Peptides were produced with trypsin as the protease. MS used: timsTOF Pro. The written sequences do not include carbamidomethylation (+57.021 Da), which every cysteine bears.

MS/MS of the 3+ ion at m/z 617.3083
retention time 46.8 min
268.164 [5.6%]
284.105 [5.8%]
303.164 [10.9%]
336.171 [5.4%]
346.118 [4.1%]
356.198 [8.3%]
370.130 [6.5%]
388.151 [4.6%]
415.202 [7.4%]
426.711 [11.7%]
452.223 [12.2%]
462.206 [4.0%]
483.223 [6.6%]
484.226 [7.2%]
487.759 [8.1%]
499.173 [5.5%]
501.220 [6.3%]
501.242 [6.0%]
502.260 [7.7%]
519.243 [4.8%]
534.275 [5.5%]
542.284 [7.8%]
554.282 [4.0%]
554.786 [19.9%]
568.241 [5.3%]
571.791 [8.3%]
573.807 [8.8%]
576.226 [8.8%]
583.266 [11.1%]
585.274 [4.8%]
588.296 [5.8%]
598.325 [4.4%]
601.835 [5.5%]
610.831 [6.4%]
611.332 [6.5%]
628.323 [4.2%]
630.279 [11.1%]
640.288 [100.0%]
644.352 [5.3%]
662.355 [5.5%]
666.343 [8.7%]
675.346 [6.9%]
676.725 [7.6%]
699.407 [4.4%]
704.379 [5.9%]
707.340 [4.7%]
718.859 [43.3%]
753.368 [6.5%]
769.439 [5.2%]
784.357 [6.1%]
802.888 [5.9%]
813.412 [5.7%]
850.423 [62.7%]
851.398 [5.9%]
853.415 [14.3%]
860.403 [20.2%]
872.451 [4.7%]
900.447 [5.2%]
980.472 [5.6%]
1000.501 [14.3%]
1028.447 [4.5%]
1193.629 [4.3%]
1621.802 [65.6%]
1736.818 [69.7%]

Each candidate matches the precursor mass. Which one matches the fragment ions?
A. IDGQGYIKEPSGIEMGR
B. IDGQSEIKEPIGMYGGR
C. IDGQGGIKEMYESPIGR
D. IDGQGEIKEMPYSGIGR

B, which is IDGQSEIKEPIGMYGGR.

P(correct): 99%
Explained peaks: 640.288 [y6+], 1736.818 [y16+], 1621.802 [y15+], 850.423 [y8+], 718.859 [y13++], 860.403 [y16-NH3++], 1000.501 [b9+], 452.223 [y4+], 583.266 [y5+], 630.279 [b6+], 666.343 [y12-H2O++], 675.346 [y12++], 483.223 [b5-H2O+], 611.332 [y11++ iso1], 753.368 [y7+], 610.831 [y11++], 802.888 [y15-NH3++], 268.164 [PIG internal], 554.282 [y10++]